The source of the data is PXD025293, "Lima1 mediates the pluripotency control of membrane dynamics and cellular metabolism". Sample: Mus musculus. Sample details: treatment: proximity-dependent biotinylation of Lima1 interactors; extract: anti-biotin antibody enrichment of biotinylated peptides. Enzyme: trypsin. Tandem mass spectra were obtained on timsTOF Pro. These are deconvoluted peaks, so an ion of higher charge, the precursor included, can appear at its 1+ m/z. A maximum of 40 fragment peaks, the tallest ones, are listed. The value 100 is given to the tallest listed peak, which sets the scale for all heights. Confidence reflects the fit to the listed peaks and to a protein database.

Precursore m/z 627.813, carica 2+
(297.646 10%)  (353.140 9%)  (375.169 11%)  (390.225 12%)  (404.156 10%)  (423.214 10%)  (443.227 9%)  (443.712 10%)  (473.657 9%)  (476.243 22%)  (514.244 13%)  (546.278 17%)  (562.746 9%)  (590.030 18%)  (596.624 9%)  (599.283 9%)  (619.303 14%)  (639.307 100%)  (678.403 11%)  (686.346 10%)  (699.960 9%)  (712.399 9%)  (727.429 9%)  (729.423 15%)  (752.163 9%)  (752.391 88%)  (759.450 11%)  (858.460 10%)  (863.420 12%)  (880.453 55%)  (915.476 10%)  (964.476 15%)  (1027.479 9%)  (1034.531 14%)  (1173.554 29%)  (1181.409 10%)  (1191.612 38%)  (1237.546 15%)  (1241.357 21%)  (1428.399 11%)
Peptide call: VGAM[+15.9949]QLYSVDR
ID confidence: confident
Mods: oxidation on M4
Molecular formula: C53H87N15O18S
Backbone bonds with an ion: 5 of 10
Precursor neutral mass: 1253.611 Da
Peptide ends: one end was not made by the enzyme
Interpreted peaks: [(375.169, "b4"), (404.156, "int. GAM[+15.9949]Q"), (476.243, "y4"), (514.244, "y8(2+)"), (599.283, "b6-17"), (619.303, "precursor-17(2+)"), (639.307, "y5"), (752.391, "y6"), (863.420, "y7-17"), (880.453, "y7"), (1027.479, "y8")]